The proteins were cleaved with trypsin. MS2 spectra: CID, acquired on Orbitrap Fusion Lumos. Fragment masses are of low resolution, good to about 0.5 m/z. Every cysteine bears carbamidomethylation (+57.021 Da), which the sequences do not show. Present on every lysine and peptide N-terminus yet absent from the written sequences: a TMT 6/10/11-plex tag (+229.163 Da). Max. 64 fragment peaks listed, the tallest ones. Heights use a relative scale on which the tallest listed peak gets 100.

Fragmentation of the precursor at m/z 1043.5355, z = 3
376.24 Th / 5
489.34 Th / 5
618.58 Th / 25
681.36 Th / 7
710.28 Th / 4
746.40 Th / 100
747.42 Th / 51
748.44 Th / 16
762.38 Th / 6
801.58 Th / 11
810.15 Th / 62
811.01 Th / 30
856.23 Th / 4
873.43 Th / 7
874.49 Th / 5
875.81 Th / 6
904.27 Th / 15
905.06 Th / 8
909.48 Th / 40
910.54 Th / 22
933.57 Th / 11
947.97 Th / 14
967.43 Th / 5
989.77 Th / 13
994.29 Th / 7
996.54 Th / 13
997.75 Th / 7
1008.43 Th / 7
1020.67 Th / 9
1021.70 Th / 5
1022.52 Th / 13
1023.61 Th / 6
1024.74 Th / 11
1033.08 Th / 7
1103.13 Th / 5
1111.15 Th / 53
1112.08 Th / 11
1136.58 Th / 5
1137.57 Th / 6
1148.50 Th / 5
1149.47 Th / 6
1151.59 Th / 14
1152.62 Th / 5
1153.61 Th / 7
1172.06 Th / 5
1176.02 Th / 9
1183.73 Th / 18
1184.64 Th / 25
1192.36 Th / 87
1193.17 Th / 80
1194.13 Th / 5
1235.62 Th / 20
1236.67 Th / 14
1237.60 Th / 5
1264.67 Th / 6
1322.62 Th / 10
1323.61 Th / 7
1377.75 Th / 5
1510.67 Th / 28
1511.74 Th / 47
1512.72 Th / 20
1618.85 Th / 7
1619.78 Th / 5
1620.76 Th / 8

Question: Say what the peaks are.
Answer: 376.24: y1 +K | 489.34: y2 +L | 746.40: y4 +PC | 1151.59: y7 +NQY | 1264.67: y8 +L | 1618.85: y11 +PQE | 810.15: y11²⁺ | 904.27: y13²⁺ +GM | 947.97: y14²⁺ +S | 762.38: b4 | 1022.52: b6 +FL | 1136.58: b7 +N | 1235.62: b8 +V | 618.58: b8²⁺ | 1322.62: b9 +S | 1510.67: b11 +GM | 989.77: b15²⁺ | 1192.36: b18²⁺ +NQY | 909.48: y5 or b5 | 747.42: y4+i | 1023.61: b6+i | 1152.62: y7+i | 1236.67: b8+i | 1323.61: b9+i | 1619.78: y11+i

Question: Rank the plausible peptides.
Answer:
* FQEQFLNVSGMPQELNQYPCLK [99%]

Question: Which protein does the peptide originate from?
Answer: Ral GTPase-activating protein subunit beta (RALGAPB, Q86X10), residues 308 to 329.

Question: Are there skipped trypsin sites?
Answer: Zero missed sites.